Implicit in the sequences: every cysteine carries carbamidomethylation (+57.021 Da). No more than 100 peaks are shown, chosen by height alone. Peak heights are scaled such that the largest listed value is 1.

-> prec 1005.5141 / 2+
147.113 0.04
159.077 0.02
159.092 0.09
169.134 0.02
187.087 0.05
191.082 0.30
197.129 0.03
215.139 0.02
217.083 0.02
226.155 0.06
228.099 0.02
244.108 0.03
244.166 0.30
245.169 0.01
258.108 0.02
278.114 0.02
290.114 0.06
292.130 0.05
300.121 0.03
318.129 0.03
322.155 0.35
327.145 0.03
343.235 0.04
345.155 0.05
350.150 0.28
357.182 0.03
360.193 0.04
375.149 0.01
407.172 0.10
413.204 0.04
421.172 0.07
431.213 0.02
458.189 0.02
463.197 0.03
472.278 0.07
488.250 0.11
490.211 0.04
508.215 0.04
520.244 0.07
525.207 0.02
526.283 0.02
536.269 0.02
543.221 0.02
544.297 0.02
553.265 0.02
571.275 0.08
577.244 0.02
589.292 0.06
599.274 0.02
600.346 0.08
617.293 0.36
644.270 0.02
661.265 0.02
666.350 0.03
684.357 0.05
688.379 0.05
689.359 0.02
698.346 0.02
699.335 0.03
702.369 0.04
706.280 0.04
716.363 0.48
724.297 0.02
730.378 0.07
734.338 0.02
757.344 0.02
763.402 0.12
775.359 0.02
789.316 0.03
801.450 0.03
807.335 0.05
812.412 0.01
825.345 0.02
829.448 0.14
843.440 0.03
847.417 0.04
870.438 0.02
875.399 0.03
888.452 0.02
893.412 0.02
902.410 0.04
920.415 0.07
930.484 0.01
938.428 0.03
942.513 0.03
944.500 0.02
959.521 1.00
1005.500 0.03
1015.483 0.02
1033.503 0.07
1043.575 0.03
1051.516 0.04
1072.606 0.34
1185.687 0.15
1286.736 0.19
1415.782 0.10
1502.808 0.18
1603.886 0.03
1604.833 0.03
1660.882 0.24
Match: YWGTSETLLPVYQEVPK, 99%
PTMs: none; Molecular formula: C95H140N20O28; Theoretical neutral mass: 2009.0146 Da; Error: -0.5 ppm; Bonds covered: 13 of 16; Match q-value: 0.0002; Cleavage: one end was not made by the enzyme
Labelled peaks: 959.521 (y8), 716.363 (int PVYQEV), 617.293 (int PVYQE), 322.155 (a2), 1072.606 (y9), 244.166 (y2), 350.150 (b2), 1660.882 (y15), 1286.736 (y11), 1502.808 (y13), 1185.687 (y10), 763.402 (y6), 488.250 (int PVYQ), 407.172 (b3), 1415.782 (y12), 159.092 (imm W), 920.415 (b8-18), 1033.503 (b9-18), 421.172 (int YQE), 520.244 (int VYQE), 472.278 (y4), 226.155 (y2-18), 292.130 (int YQ), 345.155 (int WGT), 807.335 (b7-18), 508.215 (b4), 360.193 (int PVY), 343.235 (y3), 1051.516 (b9), 490.211 (b4-18), 706.280 (b6-18), 147.113 (y1), 197.129 (int PV), 327.145 (int WGT-18), 938.428 (b8), 318.129 (int TSE), 300.121 (int TSE-18), 244.108 (int WG), 169.134 (int PV-28), 724.297 (b6), 159.077 (int GT), 577.244 (b5-18), 217.083 (int SE), 258.108 (int QE), 825.345 (b7), 431.213 (int SETL), 215.139 (int TL), 245.169 (y2 isotope), 375.149 (int GTSE)

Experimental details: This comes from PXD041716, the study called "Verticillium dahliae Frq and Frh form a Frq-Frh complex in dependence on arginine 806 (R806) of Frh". The sample was taken from Verticillium dahliae JR2. Recorded for this sample: strain: JR2; material: mycelium; medium: simulated xylem medium; time: 2 days; extract: GFP pull-down eluate. The sample was digested using trypsin. Run on Q Exactive HF. Multiply charged fragments may be listed at their singly charged m/z, since the data were charge-deconvoluted.